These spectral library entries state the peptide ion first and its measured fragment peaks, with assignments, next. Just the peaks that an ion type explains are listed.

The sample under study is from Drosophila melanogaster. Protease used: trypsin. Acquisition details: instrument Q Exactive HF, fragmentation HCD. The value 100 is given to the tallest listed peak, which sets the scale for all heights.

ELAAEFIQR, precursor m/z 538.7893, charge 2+
MZ = 84.045, rel_int = 15, ann = imm. E-18
MZ = 86.097, rel_int = 72, ann = imm. L/I
MZ = 102.056, rel_int = 17, ann = a(1)
MZ = 115.087, rel_int = 11, ann = int(AA-28)
MZ = 120.081, rel_int = 11, ann = imm. F
MZ = 143.082, rel_int = 11, ann = int(AA)
MZ = 175.119, rel_int = 29, ann = y(1)
MZ = 201.087, rel_int = 12, ann = int(AE)
MZ = 215.139, rel_int = 93, ann = a(2)
MZ = 225.123, rel_int = 9, ann = b(2)-18
MZ = 243.134, rel_int = 21, ann = b(2)
MZ = 272.124, rel_int = 9, ann = int(AAE)
MZ = 286.153, rel_int = 12, ann = y(2)-17
MZ = 296.160, rel_int = 35, ann = b(3)-18
MZ = 303.178, rel_int = 17, ann = y(2)
MZ = 314.174, rel_int = 10, ann = b(3)
MZ = 367.200, rel_int = 16, ann = b(4)-18
MZ = 416.261, rel_int = 19, ann = y(3)
MZ = 496.242, rel_int = 7, ann = b(5)-18
MZ = 563.332, rel_int = 69, ann = y(4)
MZ = 674.365, rel_int = 9, ann = y(5)-18
MZ = 692.374, rel_int = 63, ann = y(5)
MZ = 763.412, rel_int = 62, ann = y(6)
MZ = 834.450, rel_int = 100, ann = y(7)
Confidence: very high, 99%

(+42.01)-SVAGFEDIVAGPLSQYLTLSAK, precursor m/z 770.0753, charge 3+
MZ = 205.096, rel_int = 13, ann = int(GF)
MZ = 211.108, rel_int = 100, ann = b(2)-18
MZ = 229.118, rel_int = 52, ann = b(2)
MZ = 300.156, rel_int = 63, ann = b(3)
MZ = 305.182, rel_int = 23, ann = y(3)
MZ = 357.176, rel_int = 47, ann = b(4)
MZ = 358.158, rel_int = 9, ann = int(EDI)
MZ = 392.142, rel_int = 17, ann = int(FED)
MZ = 449.166, rel_int = 25, ann = int(GFED)
MZ = 504.248, rel_int = 21, ann = b(5)
MZ = 519.313, rel_int = 28, ann = y(5)
MZ = 610.849, rel_int = 13, ann = y(11)^2
MZ = 633.294, rel_int = 21, ann = b(6)
MZ = 795.462, rel_int = 39, ann = y(7)
MZ = 906.504, rel_int = 14, ann = y(8)-17
MZ = 923.519, rel_int = 22, ann = y(8)
MZ = 1010.554, rel_int = 89, ann = y(9)
MZ = 1220.685, rel_int = 70, ann = y(11)
MZ = 1277.712, rel_int = 90, ann = y(12)
MZ = 1348.741, rel_int = 62, ann = y(13)
MZ = 1447.802, rel_int = 35, ann = y(14)
Confidence: very high, 99%

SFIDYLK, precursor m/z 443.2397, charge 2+
MZ = 84.082, rel_int = 4, ann = imm. K-17
MZ = 86.097, rel_int = 23, ann = imm. L/I
MZ = 120.081, rel_int = 18, ann = imm. F
MZ = 129.102, rel_int = 6, ann = y(1)-18
MZ = 130.086, rel_int = 5, ann = y(1)-17
MZ = 136.076, rel_int = 14, ann = imm. Y
MZ = 147.113, rel_int = 12, ann = y(1)
MZ = 201.124, rel_int = 2, ann = int(ID-28)
MZ = 207.113, rel_int = 100, ann = a(2)
MZ = 229.119, rel_int = 4, ann = int(ID)
MZ = 233.165, rel_int = 3, ann = int(FI-28)
MZ = 235.108, rel_int = 11, ann = b(2)
MZ = 249.160, rel_int = 2, ann = int(YL-28)
MZ = 251.104, rel_int = 2, ann = int(DY-28)
MZ = 260.197, rel_int = 11, ann = y(2)
MZ = 261.160, rel_int = 1, ann = int(FI)
MZ = 277.155, rel_int = 1, ann = int(YL)
MZ = 279.098, rel_int = 6, ann = int(DY)
MZ = 376.186, rel_int = 2, ann = int(FID)
MZ = 392.182, rel_int = 19, ann = int(IDY)
MZ = 423.261, rel_int = 12, ann = y(3)
MZ = 505.265, rel_int = 1, ann = int(IDYL)
MZ = 521.267, rel_int = 1, ann = y(4)-17
MZ = 538.288, rel_int = 15, ann = y(4)
MZ = 651.372, rel_int = 27, ann = y(5)
MZ = 798.444, rel_int = 2, ann = y(6)
Confidence: very high, 99%

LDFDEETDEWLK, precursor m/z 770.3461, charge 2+
MZ = 120.081, rel_int = 100, ann = imm. F
MZ = 129.103, rel_int = 7, ann = y(1)-18
MZ = 130.086, rel_int = 6, ann = y(1)-17
MZ = 147.114, rel_int = 19, ann = y(1)
MZ = 159.092, rel_int = 12, ann = imm. W
MZ = 201.124, rel_int = 28, ann = a(2)
MZ = 229.118, rel_int = 46, ann = b(2)
MZ = 235.108, rel_int = 28, ann = int(DF-28)
MZ = 245.077, rel_int = 9, ann = int(DE)
MZ = 260.198, rel_int = 13, ann = y(2)
MZ = 263.103, rel_int = 28, ann = int(DF)
MZ = 376.189, rel_int = 7, ann = b(3)
MZ = 378.130, rel_int = 12, ann = int(DFD)
MZ = 446.277, rel_int = 17, ann = y(3)
MZ = 491.217, rel_int = 10, ann = b(4)
MZ = 575.318, rel_int = 26, ann = y(4)
MZ = 690.349, rel_int = 19, ann = y(5)
MZ = 791.394, rel_int = 51, ann = y(6)
MZ = 920.436, rel_int = 50, ann = y(7)
MZ = 1031.474, rel_int = 11, ann = y(8)-18
MZ = 1049.476, rel_int = 51, ann = y(8)
MZ = 1164.504, rel_int = 73, ann = y(9)
MZ = 1311.585, rel_int = 46, ann = y(10)
MZ = 1426.611, rel_int = 34, ann = y(11)
Confidence: very high, 99%

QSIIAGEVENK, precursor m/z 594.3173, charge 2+
MZ = 84.045, rel_int = 12, ann = imm. E-18
MZ = 84.082, rel_int = 7, ann = imm. K-17
MZ = 86.097, rel_int = 91, ann = imm. L/I
MZ = 101.072, rel_int = 7, ann = a(1)
MZ = 129.103, rel_int = 16, ann = y(1)-18
MZ = 130.087, rel_int = 6, ann = y(1)-17
MZ = 147.113, rel_int = 8, ann = y(1)
MZ = 157.134, rel_int = 7, ann = int(IA-28)
MZ = 185.129, rel_int = 6, ann = int(IA)
MZ = 188.104, rel_int = 11, ann = a(2)
MZ = 198.088, rel_int = 23, ann = b(2)-18
MZ = 199.072, rel_int = 7, ann = b(2)-17
MZ = 216.099, rel_int = 28, ann = b(2)
MZ = 244.131, rel_int = 6, ann = y(2)-17
MZ = 258.109, rel_int = 6, ann = int(AGE)
MZ = 261.157, rel_int = 36, ann = y(2)
MZ = 311.172, rel_int = 35, ann = b(3)-18
MZ = 312.154, rel_int = 9, ann = b(3)-17
MZ = 329.183, rel_int = 25, ann = b(3)
MZ = 357.178, rel_int = 6, ann = int(AGEV)
MZ = 372.192, rel_int = 10, ann = y(3)-18
MZ = 390.201, rel_int = 14, ann = y(3)
MZ = 424.259, rel_int = 11, ann = b(4)-18
MZ = 425.243, rel_int = 13, ann = b(4)-17
MZ = 489.266, rel_int = 23, ann = y(4)
MZ = 495.297, rel_int = 6, ann = b(5)-18
MZ = 585.313, rel_int = 28, ann = precursor-18^2
MZ = 675.331, rel_int = 58, ann = y(6)
MZ = 681.355, rel_int = 14, ann = b(7)-18
MZ = 746.371, rel_int = 100, ann = y(7)
MZ = 780.429, rel_int = 8, ann = b(8)-18
MZ = 859.457, rel_int = 57, ann = y(8)
MZ = 909.469, rel_int = 8, ann = b(9)-18
MZ = 972.539, rel_int = 20, ann = y(9)
MZ = 1059.564, rel_int = 8, ann = y(10)
Confidence: very high, 99%